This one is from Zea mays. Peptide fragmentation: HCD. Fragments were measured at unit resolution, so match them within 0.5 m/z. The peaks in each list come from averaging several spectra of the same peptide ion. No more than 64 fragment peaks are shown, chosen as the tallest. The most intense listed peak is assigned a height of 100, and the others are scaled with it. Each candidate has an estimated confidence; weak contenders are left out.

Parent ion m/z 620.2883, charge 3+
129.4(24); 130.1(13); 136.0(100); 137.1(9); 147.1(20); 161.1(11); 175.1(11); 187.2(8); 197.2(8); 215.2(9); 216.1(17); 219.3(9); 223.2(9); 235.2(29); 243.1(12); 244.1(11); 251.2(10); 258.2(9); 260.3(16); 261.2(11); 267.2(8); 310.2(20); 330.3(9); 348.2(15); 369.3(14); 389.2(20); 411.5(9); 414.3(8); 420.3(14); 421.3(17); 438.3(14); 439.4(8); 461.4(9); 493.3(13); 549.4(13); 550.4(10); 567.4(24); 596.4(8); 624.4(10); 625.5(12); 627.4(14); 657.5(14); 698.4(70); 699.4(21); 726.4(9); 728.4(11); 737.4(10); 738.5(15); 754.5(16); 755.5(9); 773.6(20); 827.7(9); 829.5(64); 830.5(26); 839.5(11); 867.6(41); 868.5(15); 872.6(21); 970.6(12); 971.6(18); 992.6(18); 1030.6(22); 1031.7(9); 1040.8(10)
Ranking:
1. LPHLYNEYMMEQYK [confident]
PTMs: none
Calculated monoisotopic mass: 1857.8430 Da
Explained intensity: 53%
Protein match: Protein OPAQUE1 (O1, K7U9N8)
Taxon: Zea mays
Fragment ions: 136.0 -> imm(Y) | 147.1 -> y1 | 310.2 -> y2 | 330.3 -> b3-H2O | 348.2 -> b3 | 420.3 -> y3-H2O | 421.3 -> y3-NH3 | 438.3 -> y3 | 461.4 -> b4 | 549.4 -> y4-H2O | 567.4 -> y4 | 596.4 -> a5 | 624.4 -> b5 | 698.4 -> y5 | 699.4 -> y5 13C | 738.5 -> b6 | 829.5 -> y6 | 830.5 -> y6 13C | 867.6 -> b7 | 868.5 -> b7 13C | 992.6 -> y7 | 1030.6 -> b8 | 1031.7 -> b8 13C